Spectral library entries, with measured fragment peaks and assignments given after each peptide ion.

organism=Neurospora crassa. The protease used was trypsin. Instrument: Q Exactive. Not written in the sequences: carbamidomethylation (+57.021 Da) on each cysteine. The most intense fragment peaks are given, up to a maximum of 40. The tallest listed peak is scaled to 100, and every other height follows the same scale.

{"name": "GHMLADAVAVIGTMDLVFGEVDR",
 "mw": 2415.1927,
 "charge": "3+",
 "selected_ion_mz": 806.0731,
 "ions": [[104.053, 6.2, "M immonium"], [110.072, 13.3, "H immonium"], [120.081, 34.7, "F immonium"], [129.103, 21.7], [130.087, 6.5], [136.076, 18.9], [143.118, 11.6, "internal AV-CO"], [147.113, 5.1], [159.092, 5.0], [171.113, 13.4, "internal AV"], [175.120, 24.6, "y1"], [183.150, 6.7], [184.074, 100.0], [185.165, 12.6], [195.089, 6.9, "b2"], [199.181, 7.3], [201.123, 6.6], [227.175, 5.6], [228.134, 8.0], [242.151, 5.4, "internal AVA"], [254.150, 6.1], [293.211, 5.0], [326.129, 6.4, "b3"], [356.165, 4.6], [398.195, 7.6, "b8²⁺"], [433.713, 13.9, "b9²⁺"], [475.231, 5.7], [575.279, 26.6, "y5"], [696.310, 12.6, "b7"], [722.345, 33.6, "y6"], [795.378, 19.4, "b8"], [821.410, 21.6, "y7"], [822.426, 5.7], [866.424, 34.5, "b9"], [867.412, 14.7], [934.493, 12.7, "y8"], [965.473, 15.6, "b10"], [1049.531, 7.1, "y9"], [1338.614, 13.2, "y12"], [1339.635, 5.2]]}
Estimated confidence: very high

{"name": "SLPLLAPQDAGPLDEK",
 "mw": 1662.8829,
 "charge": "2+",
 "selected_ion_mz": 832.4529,
 "ions": [[104.054, 9.8], [116.071, 10.0], [120.081, 15.5], [129.103, 22.5, "y1-H2O"], [147.113, 14.5, "y1"], [159.092, 9.7], [173.129, 20.1, "a2"], [183.150, 69.2], [201.124, 12.5, "b2"], [211.145, 100.0], [215.139, 24.5], [226.119, 10.9, "internal AGP"], [243.134, 25.8], [255.098, 10.5], [258.145, 14.1, "y2-H2O"], [273.108, 11.2], [276.156, 10.5, "y2"], [280.167, 15.5, "b3-H2O"], [282.182, 16.8, "internal LAP"], [298.177, 25.0, "b3"], [324.229, 64.2, "internal LPL"], [341.145, 19.1, "internal PQD"], [367.271, 10.5], [386.193, 11.9], [393.250, 26.1, "b4-H2O"], [395.268, 25.4, "internal PLLA"], [404.214, 10.0], [411.262, 13.7, "b4"], [412.185, 16.2, "internal APQD"], [551.290, 13.8], [601.327, 18.8, "y5"], [658.342, 30.8, "y6"], [729.378, 25.5, "y7"], [794.371, 22.5], [844.404, 14.3, "y8"], [991.493, 10.9], [1035.497, 12.1], [1069.520, 80.3, "y10"], [1140.559, 24.5, "y11"], [1141.540, 12.2]]}
Estimated confidence: very high